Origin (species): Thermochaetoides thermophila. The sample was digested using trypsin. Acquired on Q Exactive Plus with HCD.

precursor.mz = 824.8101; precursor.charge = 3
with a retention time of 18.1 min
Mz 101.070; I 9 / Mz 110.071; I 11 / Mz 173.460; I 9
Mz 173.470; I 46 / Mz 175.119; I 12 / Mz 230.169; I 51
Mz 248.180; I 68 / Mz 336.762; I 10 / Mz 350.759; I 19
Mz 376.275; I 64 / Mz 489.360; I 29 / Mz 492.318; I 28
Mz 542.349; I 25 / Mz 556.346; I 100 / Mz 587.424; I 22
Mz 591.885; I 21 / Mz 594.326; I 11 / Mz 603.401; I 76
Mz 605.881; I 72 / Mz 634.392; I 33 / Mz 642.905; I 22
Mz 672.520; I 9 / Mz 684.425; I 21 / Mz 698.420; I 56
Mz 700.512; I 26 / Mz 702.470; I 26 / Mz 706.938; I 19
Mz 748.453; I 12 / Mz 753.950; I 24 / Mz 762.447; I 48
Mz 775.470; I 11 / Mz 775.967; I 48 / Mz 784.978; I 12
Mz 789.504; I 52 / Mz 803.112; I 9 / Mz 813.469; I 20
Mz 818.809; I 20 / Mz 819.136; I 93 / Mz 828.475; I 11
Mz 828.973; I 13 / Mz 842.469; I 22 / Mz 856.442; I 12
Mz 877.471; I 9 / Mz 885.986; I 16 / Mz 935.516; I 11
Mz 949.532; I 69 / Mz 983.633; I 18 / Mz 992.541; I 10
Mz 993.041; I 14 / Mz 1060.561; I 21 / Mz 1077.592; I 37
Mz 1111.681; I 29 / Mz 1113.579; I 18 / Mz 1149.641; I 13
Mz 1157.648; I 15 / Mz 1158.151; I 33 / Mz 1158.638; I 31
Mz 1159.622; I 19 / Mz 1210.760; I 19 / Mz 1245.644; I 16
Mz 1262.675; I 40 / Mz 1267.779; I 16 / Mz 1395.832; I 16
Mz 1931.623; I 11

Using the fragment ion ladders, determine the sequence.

In neutral form, the 3+ precursor at m/z 824.8101 has a mass of 2471.408 Da.

y-ion ladder, read starting at the C-terminus, from H2O plus a proton (19.018):
y1 376.275: +357.257 = K(+229.16)
y2 489.360: +113.085 = L/I
y3 603.401: +114.041 = N
y4 702.470: +99.069 = V
y5 789.504: +87.034 = S
y6 949.532: +160.028 = C(+57.02)
y7 1077.592: +128.060 = Q
y9 1262.675: +185.083 = possibly A + N, or G + Q (order not shown)
Intact peptide (MH+) less the final y ion: 1209.74 = a gap that this step does not resolve

b series from the N-terminal end, starting value H+ (1.007):
b1 587.424: +586.417 = K(+229.16) with the terminal +229.16
b2 700.512: +113.088 = L/I
b(n) 983.633: +283.121 = possibly P + W (order not shown)
b(n) 1111.681: +128.048 = Q
b(n) 1210.760: +99.079 = V
b(n) 1267.779: +57.019 = G
b(n) 1395.832: +128.053 = Q

From these steps alone: (+229.16)-K(+229.16)L[283.121 Da]QVGQQC(+57.02)SVNLK(+229.16). Any L could be I.

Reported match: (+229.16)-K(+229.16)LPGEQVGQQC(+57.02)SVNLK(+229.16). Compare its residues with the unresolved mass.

283.121 = PGE (calculated 283.117)
Peptide mass: 2471.414 Da (calculated).

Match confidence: secure, 99%
Labelled peaks: 101.070 = imm Q, 230.169 = tag ion, 350.759 = b2++, 376.275 = y1, 489.360 = y2, 492.318 = b5++, 556.346 = b6++, 587.424 = b1, 594.326 = y8-H2O++, 603.401 = y3, 605.881 = b7++, 634.392 = b8++, 672.520 = a2, 698.420 = b9++, 700.512 = b2, 702.470 = y4, 762.447 = b10++, 789.504 = y5, 818.809 = parent-H2O+++, 819.136 = parent-NH3+++, 842.469 = b11++, 877.471 = b12-NH3++, 885.986 = b12++, 935.516 = b13++, 949.532 = y6, 983.633 = b5, 992.541 = b14++, 993.041 = b14++ iso1, 1060.561 = y7-NH3, 1077.592 = y7, 1111.681 = b6, 1210.760 = b7, 1245.644 = y9-NH3, 1262.675 = y9, 1267.779 = b8, 1395.832 = b9